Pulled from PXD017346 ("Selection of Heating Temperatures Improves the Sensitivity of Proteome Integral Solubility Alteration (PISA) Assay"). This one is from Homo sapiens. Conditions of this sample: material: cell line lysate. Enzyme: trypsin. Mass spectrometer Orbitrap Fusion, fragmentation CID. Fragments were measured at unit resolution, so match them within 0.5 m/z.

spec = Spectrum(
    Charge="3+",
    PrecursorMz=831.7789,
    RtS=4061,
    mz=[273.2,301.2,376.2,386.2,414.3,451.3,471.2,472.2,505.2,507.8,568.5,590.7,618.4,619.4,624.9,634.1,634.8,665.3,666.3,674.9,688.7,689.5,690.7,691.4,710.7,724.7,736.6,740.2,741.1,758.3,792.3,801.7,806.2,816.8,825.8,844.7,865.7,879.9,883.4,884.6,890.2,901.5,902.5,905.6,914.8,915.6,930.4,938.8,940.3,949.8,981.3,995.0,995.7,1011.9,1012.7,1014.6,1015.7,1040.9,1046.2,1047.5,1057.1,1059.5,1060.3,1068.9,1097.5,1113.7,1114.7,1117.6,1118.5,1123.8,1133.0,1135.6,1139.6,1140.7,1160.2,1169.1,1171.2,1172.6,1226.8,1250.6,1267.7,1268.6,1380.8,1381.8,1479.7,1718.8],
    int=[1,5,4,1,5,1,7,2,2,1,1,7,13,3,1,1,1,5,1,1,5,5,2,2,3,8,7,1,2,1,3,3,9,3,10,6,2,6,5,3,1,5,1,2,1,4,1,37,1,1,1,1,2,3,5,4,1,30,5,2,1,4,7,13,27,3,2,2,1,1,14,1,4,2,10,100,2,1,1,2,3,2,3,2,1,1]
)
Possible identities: unassigned